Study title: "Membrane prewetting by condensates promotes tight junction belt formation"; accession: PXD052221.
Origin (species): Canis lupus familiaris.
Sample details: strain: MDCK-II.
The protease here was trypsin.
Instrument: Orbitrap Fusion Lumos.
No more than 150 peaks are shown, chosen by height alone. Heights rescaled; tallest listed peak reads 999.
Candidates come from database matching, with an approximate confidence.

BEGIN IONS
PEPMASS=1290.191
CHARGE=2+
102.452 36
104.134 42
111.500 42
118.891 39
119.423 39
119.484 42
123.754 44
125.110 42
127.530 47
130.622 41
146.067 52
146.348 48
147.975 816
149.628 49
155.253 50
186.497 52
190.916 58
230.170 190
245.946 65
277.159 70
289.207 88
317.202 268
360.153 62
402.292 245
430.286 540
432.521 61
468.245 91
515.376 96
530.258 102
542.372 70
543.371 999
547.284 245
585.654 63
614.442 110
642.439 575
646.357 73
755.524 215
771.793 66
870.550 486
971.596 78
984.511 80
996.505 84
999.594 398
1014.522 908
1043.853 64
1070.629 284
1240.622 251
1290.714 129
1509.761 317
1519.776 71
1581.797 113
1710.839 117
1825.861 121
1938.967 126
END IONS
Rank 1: (tmt)-SLLVLDEAPTAPEPPSSVPSTSR
Reliability: very strong
Mods: a TMT 6/10/11-plex tag on the N-terminus | From protein: KIAA1217 (KIAA1217, A0A8P0S9T5) | Precursor neutral mass: 2578.367 Da
Explained peaks: 230.170 intact tag, 289.207 a1, 317.202 b1, 402.292 a2, 430.286 b2, 468.245 internal PPSSV, 515.376 a3, 530.258 y5-NH3, 543.371 b3, 547.284 y5, 614.442 a4, 642.439 b4, 646.357 y6, 755.524 b5, 870.550 b6, 971.596 a7, 996.505 y10-H2O, 999.594 b7, 1014.522 y10, 1070.629 b8, 1240.622 y12, 1509.761 y15